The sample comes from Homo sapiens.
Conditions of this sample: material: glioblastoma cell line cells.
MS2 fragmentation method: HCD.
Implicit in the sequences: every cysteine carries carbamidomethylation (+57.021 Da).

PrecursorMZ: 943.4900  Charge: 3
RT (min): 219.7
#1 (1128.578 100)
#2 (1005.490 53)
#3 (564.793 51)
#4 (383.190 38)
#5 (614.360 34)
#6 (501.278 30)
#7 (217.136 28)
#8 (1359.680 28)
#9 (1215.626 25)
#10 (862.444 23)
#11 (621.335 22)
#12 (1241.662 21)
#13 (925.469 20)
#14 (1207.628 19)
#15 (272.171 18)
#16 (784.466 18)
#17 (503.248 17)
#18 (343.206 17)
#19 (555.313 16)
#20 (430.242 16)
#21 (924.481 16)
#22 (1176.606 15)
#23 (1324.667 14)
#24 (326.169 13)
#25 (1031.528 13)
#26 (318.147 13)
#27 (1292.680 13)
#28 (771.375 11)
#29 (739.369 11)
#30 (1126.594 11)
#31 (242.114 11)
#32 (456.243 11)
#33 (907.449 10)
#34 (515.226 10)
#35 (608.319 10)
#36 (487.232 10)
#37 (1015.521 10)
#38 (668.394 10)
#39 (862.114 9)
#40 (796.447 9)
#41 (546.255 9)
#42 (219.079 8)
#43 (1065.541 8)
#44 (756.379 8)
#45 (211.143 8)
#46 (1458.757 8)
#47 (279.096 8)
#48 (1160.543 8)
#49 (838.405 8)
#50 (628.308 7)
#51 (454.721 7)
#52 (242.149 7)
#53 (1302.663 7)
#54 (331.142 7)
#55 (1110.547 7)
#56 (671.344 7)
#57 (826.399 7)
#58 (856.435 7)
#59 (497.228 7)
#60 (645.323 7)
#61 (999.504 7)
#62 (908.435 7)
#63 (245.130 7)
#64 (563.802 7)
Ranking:
1. QLANSLESVGPIDYVLPSCGIIASAPR selected as M+1 (confidence 90%)
PTMs: only the fixed ones | Calculated mass: 2826.4586 Da | Species: Homo sapiens | Observed mass: 2827.448 Da (M+1 peak)
Peaks accounted for: 211.14 -> internal PI, 242.15 -> b_2, 272.17 -> y_2, 279.10 -> internal DY, 326.17 -> internal PID, 331.14 -> internal CGI, 343.21 -> y_3, 383.19 -> internal GPID, 430.24 -> y_4, 497.23 -> b_5-NH3, 501.28 -> y_5, 515.23 -> internal PSCGI, 564.79 -> y_11^2+, 614.36 -> y_6, 621.34 -> y_12^2+, 628.31 -> internal PSCGII, 756.38 -> b_7, 784.47 -> y_8, 826.40 -> b_8-NH3, 924.48 -> b_9-H2O, 925.47 -> b_9-NH3, 999.50 -> b_10, 1031.53 -> y_10, 1128.58 -> y_11, 1241.66 -> y_12, 1324.67 -> b_13